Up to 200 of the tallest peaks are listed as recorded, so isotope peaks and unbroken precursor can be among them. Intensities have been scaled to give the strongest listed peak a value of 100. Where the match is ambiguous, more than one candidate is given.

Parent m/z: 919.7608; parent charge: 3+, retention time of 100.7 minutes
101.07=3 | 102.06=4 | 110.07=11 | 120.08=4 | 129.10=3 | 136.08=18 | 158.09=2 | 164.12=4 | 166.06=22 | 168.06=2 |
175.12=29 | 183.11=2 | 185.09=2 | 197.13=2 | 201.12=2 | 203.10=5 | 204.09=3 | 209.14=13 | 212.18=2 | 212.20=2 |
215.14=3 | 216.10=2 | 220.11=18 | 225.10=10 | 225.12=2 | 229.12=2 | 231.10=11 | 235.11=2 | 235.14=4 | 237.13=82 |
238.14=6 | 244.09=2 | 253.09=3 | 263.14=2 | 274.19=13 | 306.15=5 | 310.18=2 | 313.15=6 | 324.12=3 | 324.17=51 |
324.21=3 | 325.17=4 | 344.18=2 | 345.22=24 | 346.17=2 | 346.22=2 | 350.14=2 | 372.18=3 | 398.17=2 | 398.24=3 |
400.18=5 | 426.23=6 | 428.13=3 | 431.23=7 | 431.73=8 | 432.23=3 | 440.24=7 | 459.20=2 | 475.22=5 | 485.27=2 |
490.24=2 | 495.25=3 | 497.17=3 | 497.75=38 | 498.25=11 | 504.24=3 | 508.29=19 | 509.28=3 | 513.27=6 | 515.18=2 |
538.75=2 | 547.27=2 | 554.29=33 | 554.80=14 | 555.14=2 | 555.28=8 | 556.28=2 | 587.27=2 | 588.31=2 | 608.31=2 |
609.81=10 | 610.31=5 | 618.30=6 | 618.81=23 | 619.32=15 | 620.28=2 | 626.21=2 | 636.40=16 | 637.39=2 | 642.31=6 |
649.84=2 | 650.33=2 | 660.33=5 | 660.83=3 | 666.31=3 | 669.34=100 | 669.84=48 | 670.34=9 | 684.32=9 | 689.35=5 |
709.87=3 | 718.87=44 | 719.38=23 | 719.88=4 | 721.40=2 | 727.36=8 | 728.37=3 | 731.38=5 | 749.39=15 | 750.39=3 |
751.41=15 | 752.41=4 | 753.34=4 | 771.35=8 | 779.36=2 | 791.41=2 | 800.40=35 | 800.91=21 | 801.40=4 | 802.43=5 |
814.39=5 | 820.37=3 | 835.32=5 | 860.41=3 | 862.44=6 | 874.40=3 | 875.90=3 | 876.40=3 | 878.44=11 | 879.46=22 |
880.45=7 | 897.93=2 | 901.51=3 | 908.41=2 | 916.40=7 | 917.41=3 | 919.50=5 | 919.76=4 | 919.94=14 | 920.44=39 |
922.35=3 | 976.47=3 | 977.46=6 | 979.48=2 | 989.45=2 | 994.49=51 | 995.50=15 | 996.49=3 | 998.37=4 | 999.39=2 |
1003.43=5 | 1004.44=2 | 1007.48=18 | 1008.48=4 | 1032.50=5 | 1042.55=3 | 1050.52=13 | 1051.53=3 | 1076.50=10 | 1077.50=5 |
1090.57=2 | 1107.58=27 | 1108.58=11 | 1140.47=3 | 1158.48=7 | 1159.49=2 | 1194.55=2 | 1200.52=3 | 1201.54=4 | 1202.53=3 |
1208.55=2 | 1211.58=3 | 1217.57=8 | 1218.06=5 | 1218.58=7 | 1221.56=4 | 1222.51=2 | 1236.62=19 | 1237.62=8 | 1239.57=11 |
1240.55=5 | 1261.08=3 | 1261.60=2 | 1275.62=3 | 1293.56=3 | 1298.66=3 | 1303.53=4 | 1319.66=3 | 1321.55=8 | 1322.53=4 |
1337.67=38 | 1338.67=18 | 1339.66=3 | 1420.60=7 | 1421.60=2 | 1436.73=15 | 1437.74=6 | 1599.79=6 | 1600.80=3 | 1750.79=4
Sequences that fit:
1. VHSPSGALEEC(triox)YVTEIDQDKYAVR | high
PTMs: trioxidation on C11
Mass error: +0.2 ppm
Explained intensity: 74%
Protein's organism: Mus musculus
Precursor neutral mass: 2756.261 Da
Residues the ladder does not order: V1-H2, P4-L8, D19-K20
Marked peaks:
101.07  Q immonium
102.06  E immonium
110.07  H immonium
136.08  Y immonium
158.09  y1-NH3
175.12  y1
183.11  int. VT-H2O
185.09  int. SP
201.12  int. VT
203.10  int. TE-CO
209.14  a2
216.10  int. SGA
225.10  int. HS
229.12  int. ID
231.10  int. TE
235.11  int. YA
235.14  int. YV-CO
237.13  b2
238.14  b2 M+1
244.09  int. DQ
263.14  int. YV
274.19  y2
306.15  b3-H2O
310.18  y5-NH3++
313.15  int. PSGA
324.17  b3
325.17  b3 M+1
344.18  int. TEI
345.22  y3
346.22  y3 M+1
426.23  int. PSGAL
431.23  y7-H2O++
431.73  y7-NH3++
432.23  y7-NH3++ M+1
440.24  y7++
490.24  b5-H2O
497.75  y8++
498.25  y8++ M+1
504.24  b10++
508.29  y4
515.18  int. C(triox)YVT
547.27  b6-H2O
554.29  y9++
554.80  y9++ M+1
555.28  int. PSGALE
556.28  int. PSGALE M+1
609.81  y10-H2O++
610.31  y10-H2O++ M+1
618.30  b7-H2O
618.81  y10++
619.32  y10++ M+1
660.33  y11-H2O++
660.83  y11-H2O++ M+1
669.34  y11++
669.84  y11++ M+1
670.34  y11++ M+2
709.87  y12-H2O++
718.87  y12++
719.38  y12++ M+1
719.88  y12++ M+2
721.40  a8
731.38  b8-H2O
749.39  b8
750.39  b8 M+1
751.41  y6
752.41  y6 M+1
800.40  y13++
800.91  y13++ M+1
801.40  y13++ M+2
862.44  y7-NH3
875.90  y14++
876.40  y14++ M+1
878.44  b9
879.46  y7
919.76  p+++
977.46  y8-NH3
979.48  a10
994.49  y8
995.50  y8 M+1
996.49  y8 M+2
1007.48  b10
1008.48  b10 M+1
1107.58  y9
1108.58  y9 M+1
1140.47  b11-H2O
1158.48  b11
1159.49  b11 M+1
1208.55  y21-H2O++
1217.57  y21++
1218.06  y21++ M+1
1236.62  y10
1237.62  y10 M+1
1261.08  y22++
1303.53  b12-H2O
1319.66  y11-H2O
1321.55  b12
1337.67  y11
1338.67  y11 M+1
1420.60  b13
1421.60  b13 M+1
1436.73  y12
1437.74  y12 M+1
1599.79  y13
1600.80  y13 M+1
1750.79  y14

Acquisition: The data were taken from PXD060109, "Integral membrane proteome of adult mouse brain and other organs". Source organism: Mus musculus. Sample conditions: genotype: wild type; material: bladder; extract: integral membrane fraction (carbonate-extracted); time: adult. Digestion enzyme: trypsin.